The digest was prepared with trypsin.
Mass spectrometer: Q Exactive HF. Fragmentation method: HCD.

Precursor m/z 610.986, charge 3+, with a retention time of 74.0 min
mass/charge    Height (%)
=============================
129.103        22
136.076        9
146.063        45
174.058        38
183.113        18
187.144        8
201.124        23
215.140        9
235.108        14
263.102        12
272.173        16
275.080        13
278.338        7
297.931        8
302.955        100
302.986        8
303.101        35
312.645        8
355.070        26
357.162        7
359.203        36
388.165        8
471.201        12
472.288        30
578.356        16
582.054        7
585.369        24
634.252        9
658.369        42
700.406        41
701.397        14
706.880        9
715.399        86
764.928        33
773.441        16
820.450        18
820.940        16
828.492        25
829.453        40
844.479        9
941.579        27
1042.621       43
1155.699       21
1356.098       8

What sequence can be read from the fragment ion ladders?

Precursor m/z 610.986 at 3+ works out to 1829.936 Da neutral mass.

y-ion series, C-terminus onward, starting at 19.018 (water plus a proton):
y2 272.173: +253.155 = a gap (could be P + R, in either order)
y3 359.203: +87.030 = S
y4 472.288: +113.085 = L/I
y5 585.369: +113.081 = L/I
y6 700.406: +115.037 = D
y7 828.492: +128.086 = K
y8 941.579: +113.087 = L/I
y9 1042.621: +101.042 = T
y10 1155.699: +113.078 = L/I
Last y ion to MH+: 675.24 = a stretch that the mass alone does not identify

Reading the b ions from the N-terminus, with a proton (1.007) as the start:
b1 174.058: +173.051 = M with the terminal +42.01
b2 303.101: +129.043 = E

The complement of y 1155.699 lies 373.15 from b 303.101: a stretch that the mass alone does not identify

Putting the steps together: [Acetyl]-ME{373.15}LTLKDLLS{253.155}. This is not a full sequence. Mass does not tell L from I, so L stands for either.

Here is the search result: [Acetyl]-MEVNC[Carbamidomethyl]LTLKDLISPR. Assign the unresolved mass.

VNC[Carbamidomethyl] weighs 373.142, for the gap of 373.15.
PR weighs 253.154, for the gap of 253.155.
Total: 1829.938 Da calculated, 1829.936 Da from the precursor.

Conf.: 99%
Peak assignments: 146.06 a1, 174.06 b1, 183.11 internal IS-H2O, 187.14 internal LT-CO, 201.12 internal IS, 215.14 internal LT, 272.17 y2, 275.08 internal NC[Carbamidomethyl], 303.10 b2, 359.20 y3, 388.17 internal NC[Carbamidomethyl]L, 472.29 y4, 578.36 y10^2, 585.37 y5, 658.37 y11^2, 700.41 y6, 706.88 y12-NH3^2, 715.40 y12^2, 764.93 y13^2, 820.45 y14-H2O^2, 820.94 y14-NH3^2, 828.49 y7, 829.45 y14^2, 941.58 y8, 1042.62 y9, 1155.70 y10